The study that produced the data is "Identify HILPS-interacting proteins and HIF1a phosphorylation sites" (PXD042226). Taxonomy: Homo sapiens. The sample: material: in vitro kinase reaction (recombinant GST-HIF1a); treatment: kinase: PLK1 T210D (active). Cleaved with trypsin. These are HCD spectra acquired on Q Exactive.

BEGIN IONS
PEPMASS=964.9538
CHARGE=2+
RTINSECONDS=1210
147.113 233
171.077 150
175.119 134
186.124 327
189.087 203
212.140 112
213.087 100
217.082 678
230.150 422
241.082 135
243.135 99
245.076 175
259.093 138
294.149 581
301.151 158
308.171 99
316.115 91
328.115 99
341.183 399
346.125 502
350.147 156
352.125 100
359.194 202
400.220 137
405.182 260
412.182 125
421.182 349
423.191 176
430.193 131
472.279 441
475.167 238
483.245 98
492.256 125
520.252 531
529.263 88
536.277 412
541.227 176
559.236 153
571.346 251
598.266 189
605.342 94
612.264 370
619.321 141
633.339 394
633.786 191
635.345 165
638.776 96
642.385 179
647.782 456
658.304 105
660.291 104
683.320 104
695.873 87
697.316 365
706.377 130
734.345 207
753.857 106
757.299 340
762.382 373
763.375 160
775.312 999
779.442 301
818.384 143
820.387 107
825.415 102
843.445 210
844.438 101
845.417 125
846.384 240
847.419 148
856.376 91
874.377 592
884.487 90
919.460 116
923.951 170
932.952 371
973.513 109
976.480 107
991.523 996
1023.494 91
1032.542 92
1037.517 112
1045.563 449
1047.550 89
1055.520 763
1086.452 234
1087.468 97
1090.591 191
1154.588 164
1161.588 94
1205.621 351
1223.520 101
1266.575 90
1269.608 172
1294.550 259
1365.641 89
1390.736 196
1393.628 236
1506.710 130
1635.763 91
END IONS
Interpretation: TDEEGKDVPDHAVLEM[Oxidation]K
Chance of being right: 0.99
Alternative assignments: -
Calculated mass: 1927.8833 Da
Bonds covered: 13 of 16
Protein's organism: Homo sapiens
Observed mass: 1927.893 Da
Order not fixed by the main ion series: T1-D2, G5-K6, P9-D10
Assigned peaks:
147.113,y1
186.124,int. GK
189.087,a2
213.087,int. PD
217.082,b2
230.150,y2-CH4SO
241.082,int. EE-H2O
243.135,int. LE
245.076,int. DE
259.093,int. EE
294.149,y2
301.151,int. GKD
308.171,int. HAV
316.115,int. EEG
328.115,b3-H2O
346.125,b3
350.147,int. PDH
359.194,y3-CH4SO
400.220,int. GKDV
405.182,y3-H2O
421.182,int. PDHA
423.191,y3
430.193,int. EGKD
472.279,y4-CH4SO
475.167,b4
520.252,int. PDHAV
536.277,y4
571.346,y5-CH4SO
612.264,b11++
633.339,int. PDHAVL
635.345,y5
638.776,b12-H2O++
642.385,y6-CH4SO
647.782,b12++
660.291,b6
697.316,b13++
706.377,y6
753.857,b14++
757.299,b7-H2O
775.312,b7
779.442,y7-CH4SO
818.384,b15++
843.445,y7
846.384,a8
856.376,b8-H2O
874.377,b8
932.952,parent-CH4SO++
991.523,y9-CH4SO
1037.517,y9-H2O
1055.520,y9
1086.452,b10
1090.591,y10-CH4SO
1154.588,y10
1205.621,y11-CH4SO
1223.520,b11
1269.608,y11
1294.550,b12
1390.736,y13-CH4SO
1393.628,b13
1506.710,b14
1635.763,b15